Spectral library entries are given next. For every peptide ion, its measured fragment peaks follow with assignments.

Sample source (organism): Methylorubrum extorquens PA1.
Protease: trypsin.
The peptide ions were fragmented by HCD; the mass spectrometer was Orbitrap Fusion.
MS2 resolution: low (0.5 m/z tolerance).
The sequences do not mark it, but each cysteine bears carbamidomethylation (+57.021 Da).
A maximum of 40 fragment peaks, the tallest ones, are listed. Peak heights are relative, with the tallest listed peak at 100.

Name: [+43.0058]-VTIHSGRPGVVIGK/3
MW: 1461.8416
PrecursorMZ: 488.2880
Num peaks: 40
115.18 20 a1
129.11 32 y1-18
130.22 17
136.19 32
143.16 16 b1
147.11 12 y1
159.06 43 y3^2+
175.09 15
187.07 36 y2-17
204.24 20 y2
215.09 19
226.18 12 b2-18
244.05 17 b2
294.70 12
317.25 13 y3
343.13 26
369.57 38 y11^3+
407.27 17
440.93 22
441.59 13
442.26 56 y9^2+
466.33 15
474.02 29
476.50 13
482.50 14 parent-18^3+
485.33 38 y10^2+
486.03 13
502.95 13
541.34 14
544.95 27 y11-18^2+
553.92 100 y11^2+
588.28 90
598.48 27
601.12 17
610.21 18 y12^2+ or a6
661.06 45 y13^2+
761.51 28
762.40 13
876.57 21
969.69 13 y10
Estimated confidence: probable, 85%

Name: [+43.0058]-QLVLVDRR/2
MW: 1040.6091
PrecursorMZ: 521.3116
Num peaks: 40
129.17 15
136.08 21
144.15 7 a1
166.07 15
172.19 25 b1
175.16 36 y1
223.29 8
240.13 13
271.12 7
285.13 49 b2
298.92 9
300.95 8
313.21 13 y2-18
329.12 15
331.14 89 y2
332.21 9
339.09 10
342.87 9
356.84 7
367.19 10 b3-17
379.22 13 y6^2+
384.18 45 b3
385.34 9 b3 isotope
416.97 8
429.11 10
435.79 13 y7^2+
491.01 32
491.64 15
497.42 16 b4
499.82 97
500.44 16
512.68 100 parent-18^2+
513.35 35
528.34 19 y4-17
641.37 19 y5-17
658.51 9 y5
684.46 22
685.42 14
740.44 10 y6-17
885.55 13
Estimated confidence: probable, 90%